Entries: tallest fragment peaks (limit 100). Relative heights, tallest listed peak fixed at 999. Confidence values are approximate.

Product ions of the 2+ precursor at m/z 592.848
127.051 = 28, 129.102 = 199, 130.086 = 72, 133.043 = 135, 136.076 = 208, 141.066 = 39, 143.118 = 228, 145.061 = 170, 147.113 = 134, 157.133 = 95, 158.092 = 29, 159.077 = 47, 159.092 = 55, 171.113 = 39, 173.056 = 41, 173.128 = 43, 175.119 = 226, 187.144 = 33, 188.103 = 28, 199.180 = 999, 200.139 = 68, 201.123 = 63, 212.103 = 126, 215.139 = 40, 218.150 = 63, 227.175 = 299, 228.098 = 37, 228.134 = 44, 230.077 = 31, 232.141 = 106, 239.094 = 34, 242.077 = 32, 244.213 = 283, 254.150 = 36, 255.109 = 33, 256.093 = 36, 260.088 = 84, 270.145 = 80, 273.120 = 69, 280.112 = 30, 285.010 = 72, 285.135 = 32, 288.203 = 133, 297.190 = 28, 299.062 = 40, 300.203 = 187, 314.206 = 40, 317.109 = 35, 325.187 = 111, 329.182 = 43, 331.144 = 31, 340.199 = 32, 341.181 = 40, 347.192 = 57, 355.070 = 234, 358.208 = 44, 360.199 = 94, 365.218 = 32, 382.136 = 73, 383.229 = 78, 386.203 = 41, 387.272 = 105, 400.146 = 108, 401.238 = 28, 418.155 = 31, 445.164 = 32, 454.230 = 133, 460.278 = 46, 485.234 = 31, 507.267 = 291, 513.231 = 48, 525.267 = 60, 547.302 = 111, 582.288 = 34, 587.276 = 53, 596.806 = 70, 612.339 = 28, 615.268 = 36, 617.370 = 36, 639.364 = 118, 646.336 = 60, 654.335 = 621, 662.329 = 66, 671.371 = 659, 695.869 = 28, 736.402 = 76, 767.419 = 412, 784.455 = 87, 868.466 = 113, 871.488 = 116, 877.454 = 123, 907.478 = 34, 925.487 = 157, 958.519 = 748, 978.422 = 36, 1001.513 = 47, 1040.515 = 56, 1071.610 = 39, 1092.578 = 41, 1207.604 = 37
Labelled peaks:
129.102 → y1-H2O
130.086 → y1-NH3
147.113 → y1
199.180 → a2
200.139 → y2-H2O
201.123 → y2-NH3
212.103 → PN internal
218.150 → y2
227.175 → b2
228.134 → NI internal
314.206 → b3
325.187 → LPN internal
329.182 → y3-H2O
347.192 → y3
383.229 → b4-H2O
401.238 → b4
454.230 → PNIE internal
460.278 → y4
525.267 → PNIEA internal
671.371 → y6
784.455 → y7
871.488 → y8
958.519 → y9
1071.610 → y10
Possible identities:
#1 LISSLPNIEAK	99%
Molecular formula: C53H93N13O17
Share of listed intensity explained: 40%
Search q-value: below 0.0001
Protein: Translation initiation factor beta propellor-like domain-containing protein (EHI_189410, C4M4M5)
Observed mass: 1183.681 Da
Residues the ladder does not order: P6-N7

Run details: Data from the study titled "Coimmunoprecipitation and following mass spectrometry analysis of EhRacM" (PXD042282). Species sampled: Entamoeba histolytica HM-1:IMSS. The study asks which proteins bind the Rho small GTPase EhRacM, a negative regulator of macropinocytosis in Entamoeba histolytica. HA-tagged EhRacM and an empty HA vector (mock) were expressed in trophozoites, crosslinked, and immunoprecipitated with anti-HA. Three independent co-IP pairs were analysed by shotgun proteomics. The sample: strain: HM-1:IMSS; material: trophozoites; genotype: HA-EhRacM overexpression; treatment: DSP crosslinking; medium: BIS medium; extract: anti-HA co-immunoprecipitation eluate. Digestion enzyme: trypsin. Mass spectrometer: Orbitrap Fusion Lumos.